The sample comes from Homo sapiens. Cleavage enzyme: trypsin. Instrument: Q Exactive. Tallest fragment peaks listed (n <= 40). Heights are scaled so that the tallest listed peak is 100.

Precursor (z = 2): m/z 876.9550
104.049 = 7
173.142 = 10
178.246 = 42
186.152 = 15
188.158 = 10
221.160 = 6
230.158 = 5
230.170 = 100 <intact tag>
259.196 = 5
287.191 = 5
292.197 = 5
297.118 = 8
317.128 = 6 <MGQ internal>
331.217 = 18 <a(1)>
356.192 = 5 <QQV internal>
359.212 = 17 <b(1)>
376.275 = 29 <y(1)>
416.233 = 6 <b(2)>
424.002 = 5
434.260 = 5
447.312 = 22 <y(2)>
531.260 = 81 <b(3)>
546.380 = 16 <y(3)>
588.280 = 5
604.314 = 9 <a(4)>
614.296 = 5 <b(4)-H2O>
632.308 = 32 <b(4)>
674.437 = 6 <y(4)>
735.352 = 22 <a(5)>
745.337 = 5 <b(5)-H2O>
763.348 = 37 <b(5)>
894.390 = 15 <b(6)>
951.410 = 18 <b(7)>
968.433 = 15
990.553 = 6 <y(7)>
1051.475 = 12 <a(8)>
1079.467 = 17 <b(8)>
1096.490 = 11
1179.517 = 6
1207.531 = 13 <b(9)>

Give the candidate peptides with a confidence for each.
[+229.1629]-EGDTMMGQQVAK[+229.1629]
Probability: 99%
Other contenders: none